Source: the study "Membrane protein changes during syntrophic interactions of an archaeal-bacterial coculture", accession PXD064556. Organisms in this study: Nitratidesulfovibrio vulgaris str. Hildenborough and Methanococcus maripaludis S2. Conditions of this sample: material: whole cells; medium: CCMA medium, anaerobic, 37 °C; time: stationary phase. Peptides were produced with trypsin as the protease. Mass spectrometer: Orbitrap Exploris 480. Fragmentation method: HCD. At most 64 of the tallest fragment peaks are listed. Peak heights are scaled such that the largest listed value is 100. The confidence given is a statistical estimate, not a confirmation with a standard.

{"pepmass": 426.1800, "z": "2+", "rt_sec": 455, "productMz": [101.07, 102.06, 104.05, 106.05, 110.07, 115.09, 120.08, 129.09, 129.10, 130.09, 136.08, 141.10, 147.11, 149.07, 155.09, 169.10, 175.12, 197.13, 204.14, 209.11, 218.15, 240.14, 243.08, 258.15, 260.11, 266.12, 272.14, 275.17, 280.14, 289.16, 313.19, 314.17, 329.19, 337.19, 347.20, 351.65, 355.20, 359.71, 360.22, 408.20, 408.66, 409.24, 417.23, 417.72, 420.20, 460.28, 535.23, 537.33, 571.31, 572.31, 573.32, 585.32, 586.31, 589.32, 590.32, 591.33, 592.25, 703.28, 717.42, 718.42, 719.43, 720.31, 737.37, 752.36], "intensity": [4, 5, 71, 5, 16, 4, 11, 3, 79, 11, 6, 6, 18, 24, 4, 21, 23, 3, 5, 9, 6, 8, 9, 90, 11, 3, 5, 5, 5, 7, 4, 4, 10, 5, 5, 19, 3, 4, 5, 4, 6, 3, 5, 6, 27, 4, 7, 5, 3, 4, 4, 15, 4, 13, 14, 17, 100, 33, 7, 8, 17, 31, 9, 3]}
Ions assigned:
- y_1, 175.12
- y_2, 289.16
- y_3, 420.20
- y_4, 535.23
- y_5, 592.25
- y_6, 720.31
- b_2, 260.11
- y_2-NH3, 272.14
- y_6-NH3, 703.28
- y_6-H2O²⁺, 351.65
- b_2-NH3, 243.08
- imm Q, 101.07
- imm M, 104.05
Leading candidate: MQGDMNR (very strong)
Modified residues: none
Calculated monoisotopic mass: 850.3426 Da
Share of listed intensity explained: 39%
Source protein: Methyl-accepting chemotaxis protein (DVU_1975, Q72AL7)
Location: 75-81
Protein's organism: Nitratidesulfovibrio vulgaris
Measured neutral mass: 850.345 Da
Residues whose order the peaks leave open: none